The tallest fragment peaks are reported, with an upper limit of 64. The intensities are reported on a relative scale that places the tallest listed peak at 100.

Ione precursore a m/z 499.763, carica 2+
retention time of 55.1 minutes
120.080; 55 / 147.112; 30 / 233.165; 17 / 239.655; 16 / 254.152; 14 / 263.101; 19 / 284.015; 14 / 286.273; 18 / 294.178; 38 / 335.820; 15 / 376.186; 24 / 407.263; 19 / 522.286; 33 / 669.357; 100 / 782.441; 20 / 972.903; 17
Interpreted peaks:
m/z 120.080: imm(F)
m/z 147.112: y1
m/z 263.101: int FD
m/z 294.178: y2
m/z 376.186: int IFD
m/z 407.263: y3
m/z 522.286: y4
m/z 669.357: y5
m/z 782.441: y6
Candidate: ESIFDIFK
Assignment confidence: 99%
Elemental formula: C48H71N9O14; Monoisotopic mass: 997.5120 Da; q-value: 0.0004

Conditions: Enzyme: trypsin. Mass spectrometer: Orbitrap Exploris 480. Fragmentation method: HCD.